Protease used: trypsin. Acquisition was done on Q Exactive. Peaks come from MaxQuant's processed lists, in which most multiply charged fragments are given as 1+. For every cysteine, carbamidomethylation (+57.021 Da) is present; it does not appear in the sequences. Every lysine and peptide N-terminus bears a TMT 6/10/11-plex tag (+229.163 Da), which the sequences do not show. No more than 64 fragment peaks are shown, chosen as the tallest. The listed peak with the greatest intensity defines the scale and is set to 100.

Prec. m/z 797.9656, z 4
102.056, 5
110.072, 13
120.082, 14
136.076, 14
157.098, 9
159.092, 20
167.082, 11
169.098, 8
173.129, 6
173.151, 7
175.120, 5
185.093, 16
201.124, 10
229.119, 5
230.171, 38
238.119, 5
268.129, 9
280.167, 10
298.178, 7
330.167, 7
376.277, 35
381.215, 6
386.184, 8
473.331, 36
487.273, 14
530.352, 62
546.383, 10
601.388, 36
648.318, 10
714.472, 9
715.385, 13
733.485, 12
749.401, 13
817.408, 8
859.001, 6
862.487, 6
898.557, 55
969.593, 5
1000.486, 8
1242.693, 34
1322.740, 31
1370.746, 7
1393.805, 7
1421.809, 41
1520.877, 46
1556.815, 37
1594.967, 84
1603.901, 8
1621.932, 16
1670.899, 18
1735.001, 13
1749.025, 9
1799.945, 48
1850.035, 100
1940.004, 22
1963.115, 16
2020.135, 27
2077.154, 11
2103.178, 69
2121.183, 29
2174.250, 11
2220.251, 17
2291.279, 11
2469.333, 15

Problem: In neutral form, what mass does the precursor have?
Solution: 3187.833 Da, found by subtracting 1.00728 from the m/z and multiplying the difference by 4.

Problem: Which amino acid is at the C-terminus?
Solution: Lysine, symbol K.

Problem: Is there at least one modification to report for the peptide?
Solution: No, none to report.

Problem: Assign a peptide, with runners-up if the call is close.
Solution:
#1 AGEIDYSKVVTLDLGTVAPSLAGPK - very strong

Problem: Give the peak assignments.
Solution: b13 at 1850.04; b16-18 at 2103.18; y3 at 530.35; y7 at 898.56; b10 at 1520.88; b9 at 1421.81; cleaved tag at 230.17; y2 at 473.33; y4 at 601.39; y1 at 376.28; b8 at 1322.74; b16 at 2121.18; b15 at 2020.14; b17 at 2220.25; internal-PS at 185.09; b11 at 1621.93; b14 at 1963.12; b3 at 487.27; imm Y at 136.08; b12 at 1735.00; b5 at 715.39; b18 at 2291.28; internal-PS-18 at 167.08; internal-PSL-18 at 280.17; internal-VT at 201.12; y5 at 714.47; internal-PS-28 at 157.10; internal-AP at 169.10; b11-18 at 1603.90; internal-TLD at 330.17; internal-PSL at 298.18; a9 at 1393.81; internal-VT-28 at 173.13; b12-18^2 at 859.00; y8 at 969.59; imm E at 102.06; internal-ID at 229.12